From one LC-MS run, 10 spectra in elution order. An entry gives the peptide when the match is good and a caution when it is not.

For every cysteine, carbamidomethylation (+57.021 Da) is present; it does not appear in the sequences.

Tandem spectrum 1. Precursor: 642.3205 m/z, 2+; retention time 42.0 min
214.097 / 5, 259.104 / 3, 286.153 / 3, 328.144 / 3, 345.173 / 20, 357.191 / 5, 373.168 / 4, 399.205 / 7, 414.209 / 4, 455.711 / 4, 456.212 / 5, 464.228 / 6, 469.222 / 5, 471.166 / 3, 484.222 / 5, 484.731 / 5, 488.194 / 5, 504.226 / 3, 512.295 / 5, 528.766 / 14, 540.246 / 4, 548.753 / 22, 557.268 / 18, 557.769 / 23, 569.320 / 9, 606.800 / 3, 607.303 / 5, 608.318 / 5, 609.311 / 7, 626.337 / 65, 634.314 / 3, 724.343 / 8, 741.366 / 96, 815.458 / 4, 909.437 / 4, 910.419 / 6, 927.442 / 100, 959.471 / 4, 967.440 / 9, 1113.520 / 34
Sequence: AVWWDGGIHSR, very strong, 99%
Formula: C59H82N18O15 | Theoretical neutral mass: 1282.6207 Da | Mass error: +4.5 ppm | Share of listed intensity explained: 86% | Bonds covered: 8 of 10
Ion assignments:
399.205 → y3+
512.295 → y4+
569.320 → y5+
626.337 → y6+
741.366 → y7+
927.442 → y8+
464.228 → y8++
1113.520 → y9+
557.268 → y9++
606.800 → y10++
357.191 → b3+
608.318 → y6-H2O+
609.311 → y6-NH3+
724.343 → y7-NH3+
909.437 → y8-H2O+
910.419 → y8-NH3+
455.711 → y8-NH3++
548.753 → y9-NH3++
286.153 → internal-VW
345.173 → internal-WW-CO
373.168 → internal-WW
488.194 → internal-WWD
557.769 → y9++ iso1
607.303 → y10++ iso1

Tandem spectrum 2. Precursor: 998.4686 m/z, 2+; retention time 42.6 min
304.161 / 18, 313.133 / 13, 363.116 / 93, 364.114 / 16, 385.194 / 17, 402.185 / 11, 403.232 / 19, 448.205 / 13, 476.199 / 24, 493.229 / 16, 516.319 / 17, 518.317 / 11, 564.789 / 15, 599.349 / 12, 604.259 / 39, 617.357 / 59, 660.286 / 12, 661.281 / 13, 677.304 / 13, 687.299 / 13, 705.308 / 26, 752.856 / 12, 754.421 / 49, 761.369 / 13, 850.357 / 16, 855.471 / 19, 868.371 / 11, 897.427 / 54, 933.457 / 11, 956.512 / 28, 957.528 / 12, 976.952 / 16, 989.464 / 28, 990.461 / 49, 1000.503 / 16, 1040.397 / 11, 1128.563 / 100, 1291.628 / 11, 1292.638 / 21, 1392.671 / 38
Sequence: MACIQTYGDTTHTLVER, very strong, 99%
Formula: C83H134N24O29S2 | Theoretical neutral mass: 1994.9190 Da | Mass error: +1.8 ppm | Share of listed intensity explained: 71% | Bonds covered: 13 of 16
Ion assignments:
304.161 → y2+
403.232 → y3+
516.319 → y4+
617.357 → y5+
754.421 → y6+
855.471 → y7+
956.512 → y8+
1128.563 → y10+
564.789 → y10++
1291.628 → y11+
1392.671 → y12+
897.427 → y15++
363.116 → b3+
476.199 → b4+
604.259 → b5+
705.308 → b6+
868.371 → b7+
599.349 → y5-H2O+
687.299 → b6-H2O+
850.357 → b7-H2O+
448.205 → a4+
989.464 → prec-H2O++

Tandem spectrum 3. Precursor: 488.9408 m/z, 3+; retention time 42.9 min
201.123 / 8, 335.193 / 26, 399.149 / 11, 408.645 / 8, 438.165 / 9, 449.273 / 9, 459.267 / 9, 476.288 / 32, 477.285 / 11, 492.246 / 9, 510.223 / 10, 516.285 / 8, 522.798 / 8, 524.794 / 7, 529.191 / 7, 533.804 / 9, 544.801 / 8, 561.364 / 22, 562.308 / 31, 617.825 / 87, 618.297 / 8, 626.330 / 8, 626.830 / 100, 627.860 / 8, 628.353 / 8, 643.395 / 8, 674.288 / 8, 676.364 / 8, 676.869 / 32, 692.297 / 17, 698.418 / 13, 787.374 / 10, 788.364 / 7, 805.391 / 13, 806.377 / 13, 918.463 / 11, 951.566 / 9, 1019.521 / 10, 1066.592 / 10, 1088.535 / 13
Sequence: LVEGDGPVHLITSK, very strong, 99%
Formula: C65H109N17O21 | Theoretical neutral mass: 1463.7984 Da | Mass error: +1.5 ppm | Share of listed intensity explained: 55% | Bonds covered: 8 of 13
Ion assignments:
335.193 → y3+
561.364 → y5+
698.418 → y6+
951.566 → y9+
476.288 → y9++
1066.592 → y10+
533.804 → y10++
562.308 → y11++
626.830 → y12++
676.364 → y13++
524.794 → y10-H2O++
617.825 → y12-H2O++

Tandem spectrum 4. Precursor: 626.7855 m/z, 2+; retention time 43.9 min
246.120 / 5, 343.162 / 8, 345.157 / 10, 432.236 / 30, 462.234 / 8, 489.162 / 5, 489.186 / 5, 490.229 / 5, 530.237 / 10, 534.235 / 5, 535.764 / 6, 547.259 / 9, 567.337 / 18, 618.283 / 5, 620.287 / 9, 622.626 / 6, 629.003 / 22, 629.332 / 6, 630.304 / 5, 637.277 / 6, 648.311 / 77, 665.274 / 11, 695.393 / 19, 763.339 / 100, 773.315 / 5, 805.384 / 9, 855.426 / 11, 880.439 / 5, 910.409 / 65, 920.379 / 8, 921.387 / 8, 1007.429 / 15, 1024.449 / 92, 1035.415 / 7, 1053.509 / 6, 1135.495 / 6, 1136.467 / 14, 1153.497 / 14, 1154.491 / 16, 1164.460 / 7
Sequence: VENFDTDAWR, very strong, 99%
Formula: C55H77N15O19 | Theoretical neutral mass: 1251.5520 Da | Mass error: +3.5 ppm | Share of listed intensity explained: 69% | Bonds covered: 7 of 9
Ion assignments:
432.236 → y3+
547.259 → y4+
648.311 → y5+
763.339 → y6+
910.409 → y7+
1024.449 → y8+
1153.497 → y9+
343.162 → b3+
490.229 → b4+
530.237 → y4-NH3+
630.304 → y5-H2O+
1007.429 → y8-NH3+
1136.467 → y9-NH3+
462.234 → a4+
1154.491 → y9+ iso1

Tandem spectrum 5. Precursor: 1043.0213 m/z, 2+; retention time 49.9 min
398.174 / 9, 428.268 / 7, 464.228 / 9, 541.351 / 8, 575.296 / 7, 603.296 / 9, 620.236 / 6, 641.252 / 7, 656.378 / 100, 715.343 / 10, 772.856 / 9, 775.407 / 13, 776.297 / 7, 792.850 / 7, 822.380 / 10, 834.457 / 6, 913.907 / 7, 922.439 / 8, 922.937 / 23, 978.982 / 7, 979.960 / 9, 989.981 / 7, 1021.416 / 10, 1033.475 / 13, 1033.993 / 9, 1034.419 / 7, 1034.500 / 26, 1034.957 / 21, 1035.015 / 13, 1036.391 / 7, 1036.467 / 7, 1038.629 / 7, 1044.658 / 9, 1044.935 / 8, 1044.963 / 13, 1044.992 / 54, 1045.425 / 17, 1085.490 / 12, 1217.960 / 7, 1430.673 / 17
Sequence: KIWLDPNEANEISNANTR, strong, 90%
Formula: C89H141N27O31 | Theoretical neutral mass: 2084.0287 Da | Mass error: -0.3 ppm | Share of listed intensity explained: 31% | Bonds covered: 7 of 17
Ion assignments:
575.296 → y5+
775.407 → y7+
715.343 → y13++
772.856 → y14++
922.439 → y16++
978.982 → y17++
428.268 → b3+
541.351 → b4+
656.378 → b5+

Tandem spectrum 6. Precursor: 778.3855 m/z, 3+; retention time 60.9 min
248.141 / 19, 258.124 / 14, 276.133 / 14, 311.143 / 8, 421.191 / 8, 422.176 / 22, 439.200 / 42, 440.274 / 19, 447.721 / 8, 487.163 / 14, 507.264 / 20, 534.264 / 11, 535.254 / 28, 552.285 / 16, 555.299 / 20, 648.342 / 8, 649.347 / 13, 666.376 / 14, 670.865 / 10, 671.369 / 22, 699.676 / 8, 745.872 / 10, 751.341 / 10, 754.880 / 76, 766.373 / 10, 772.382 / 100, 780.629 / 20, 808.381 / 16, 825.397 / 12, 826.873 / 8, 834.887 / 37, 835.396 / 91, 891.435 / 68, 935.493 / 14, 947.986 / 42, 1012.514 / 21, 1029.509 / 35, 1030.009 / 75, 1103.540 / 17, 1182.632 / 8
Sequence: QFYILCPDNAVTNEIDHKR, very strong, 99%
Formula: C102H157N29O32S | Theoretical neutral mass: 2332.1270 Da | Mass error: +3.3 ppm | Share of listed intensity explained: 74% | Bonds covered: 9 of 18
Ion assignments:
440.274 → y3+
555.299 → y4+
1012.514 → y8+
1182.632 → y10+
754.880 → y13++
834.887 → y14++
891.435 → y15++
947.986 → y16++
1029.509 → y17++
276.133 → b2+
439.200 → b3+
552.285 → b4+
825.397 → b6+
447.721 → y7-NH3++
745.872 → y13-H2O++
258.124 → b2-H2O+
421.191 → b3-H2O+
422.176 → b3-NH3+
534.264 → b4-H2O+
535.254 → b4-NH3+
648.342 → b5-NH3+
808.381 → b6-NH3+
248.141 → a2+
772.382 → prec-H2O+++
487.163 → internal-CPDN
1030.009 → y17++ iso1

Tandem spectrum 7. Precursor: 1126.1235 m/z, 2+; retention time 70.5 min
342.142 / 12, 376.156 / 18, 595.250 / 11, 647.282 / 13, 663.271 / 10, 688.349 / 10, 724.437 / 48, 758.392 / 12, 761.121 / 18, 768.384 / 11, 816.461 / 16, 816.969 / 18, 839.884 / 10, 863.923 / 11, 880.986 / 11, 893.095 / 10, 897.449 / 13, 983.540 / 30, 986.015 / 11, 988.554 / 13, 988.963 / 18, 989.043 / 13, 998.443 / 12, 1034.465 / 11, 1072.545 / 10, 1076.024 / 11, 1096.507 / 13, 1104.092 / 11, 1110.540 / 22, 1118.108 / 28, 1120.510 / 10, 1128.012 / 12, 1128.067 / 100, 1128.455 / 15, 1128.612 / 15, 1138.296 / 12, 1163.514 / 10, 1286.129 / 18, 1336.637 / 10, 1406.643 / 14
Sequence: YITLEHGDLILTGTPAGVGPVK, weak, 60%
Ion assignments:
724.437 → y8+
983.540 → y11+
816.461 → y17++
880.986 → y18++
816.969 → y17++ iso1

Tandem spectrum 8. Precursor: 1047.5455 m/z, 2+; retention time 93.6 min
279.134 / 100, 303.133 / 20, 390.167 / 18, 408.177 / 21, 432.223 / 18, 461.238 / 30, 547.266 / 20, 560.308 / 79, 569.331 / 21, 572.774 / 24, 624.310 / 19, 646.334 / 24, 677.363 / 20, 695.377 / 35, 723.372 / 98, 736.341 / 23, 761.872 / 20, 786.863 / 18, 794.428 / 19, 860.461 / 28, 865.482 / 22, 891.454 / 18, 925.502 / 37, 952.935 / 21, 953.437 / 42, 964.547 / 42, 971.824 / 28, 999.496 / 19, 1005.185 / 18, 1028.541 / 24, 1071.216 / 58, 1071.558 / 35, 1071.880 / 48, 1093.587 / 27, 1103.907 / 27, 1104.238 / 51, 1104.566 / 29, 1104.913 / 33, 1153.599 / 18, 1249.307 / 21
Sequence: LEFAVYPAPQISTAVVEPY, strong, 90%
Formula: C100H148N20O29 | Theoretical neutral mass: 2093.0721 Da | Mass error: +2.1 ppm | Share of listed intensity explained: 31% | Bonds covered: 6 of 18
Ion assignments:
279.134 → y2+
408.177 → y3+
461.238 → b4+
560.308 → b5+
723.372 → b6+
891.454 → b8+
390.167 → y3-H2O+
695.377 → a6+

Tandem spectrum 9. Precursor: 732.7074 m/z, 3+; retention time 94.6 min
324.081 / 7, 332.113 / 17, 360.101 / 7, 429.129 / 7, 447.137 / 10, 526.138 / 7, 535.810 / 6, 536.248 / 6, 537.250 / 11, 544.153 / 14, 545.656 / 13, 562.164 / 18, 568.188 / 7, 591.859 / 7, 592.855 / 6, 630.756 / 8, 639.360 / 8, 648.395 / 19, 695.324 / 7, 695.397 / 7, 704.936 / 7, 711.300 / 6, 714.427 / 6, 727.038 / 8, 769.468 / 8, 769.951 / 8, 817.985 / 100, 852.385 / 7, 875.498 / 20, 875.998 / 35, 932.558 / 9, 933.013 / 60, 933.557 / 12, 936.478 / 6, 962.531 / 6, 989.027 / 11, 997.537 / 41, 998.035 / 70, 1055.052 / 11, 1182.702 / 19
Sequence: SDEDDPELILHIAFNQIVK, very strong, 99%
Formula: C98H154N24O33 | Theoretical neutral mass: 2195.1110 Da | Mass error: -4.8 ppm | Share of listed intensity explained: 76% | Bonds covered: 10 of 18
Ion assignments:
932.558 → y8+
1182.702 → y10+
591.859 → y10++
648.395 → y11++
704.936 → y12++
769.468 → y13++
817.985 → y14++
875.498 → y15++
933.013 → y16++
997.537 → y17++
1055.052 → y18++
332.113 → b3+
447.137 → b4+
562.164 → b5+
989.027 → y17-NH3++
429.129 → b4-H2O+
544.153 → b5-H2O+
727.038 → prec-NH3+++
875.998 → y15++ iso1
998.035 → y17++ iso1

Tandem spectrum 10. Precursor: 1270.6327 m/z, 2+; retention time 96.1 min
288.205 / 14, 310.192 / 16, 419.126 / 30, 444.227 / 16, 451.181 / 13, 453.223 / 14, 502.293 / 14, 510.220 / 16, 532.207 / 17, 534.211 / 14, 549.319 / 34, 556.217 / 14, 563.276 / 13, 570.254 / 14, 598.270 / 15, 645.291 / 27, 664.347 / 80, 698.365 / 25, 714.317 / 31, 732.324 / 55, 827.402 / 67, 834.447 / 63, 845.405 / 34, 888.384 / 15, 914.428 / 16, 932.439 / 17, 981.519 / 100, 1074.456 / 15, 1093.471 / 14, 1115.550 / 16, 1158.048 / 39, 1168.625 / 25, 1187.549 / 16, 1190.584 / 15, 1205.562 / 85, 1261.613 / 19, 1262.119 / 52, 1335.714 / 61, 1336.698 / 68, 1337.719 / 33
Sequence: LLCEESISCLPASVFGIDNFIR, strong, 90%
Formula: C112H178N28O35S2 | Theoretical neutral mass: 2539.2451 Da | Mass error: +2.3 ppm | Share of listed intensity explained: 67% | Bonds covered: 10 of 21
Ion assignments:
288.205 → y2+
549.319 → y4+
664.347 → y5+
834.447 → y7+
981.519 → y8+
1335.714 → y12+
645.291 → b5+
732.324 → b6+
845.405 → b7+
932.439 → b8+
1205.562 → b10+
714.317 → b6-H2O+
827.402 → b7-H2O+
914.428 → b8-H2O+
1074.456 → b9-H2O+
1187.549 → b10-H2O+
1261.613 → prec-H2O++
1262.119 → prec-NH3++
419.126 → internal-CEE
532.207 → internal-LCEE

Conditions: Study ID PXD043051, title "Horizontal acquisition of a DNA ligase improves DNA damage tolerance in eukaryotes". The sample under study is from Adineta vaga. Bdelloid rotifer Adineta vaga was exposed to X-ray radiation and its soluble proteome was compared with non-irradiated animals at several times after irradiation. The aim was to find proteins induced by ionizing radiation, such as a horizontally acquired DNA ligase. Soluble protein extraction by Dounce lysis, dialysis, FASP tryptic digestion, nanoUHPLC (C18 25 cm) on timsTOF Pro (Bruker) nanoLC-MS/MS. Experimental condition: material: whole animal soluble protein extract. Protein digestion was performed with trypsin. Data acquired on timsTOF Pro.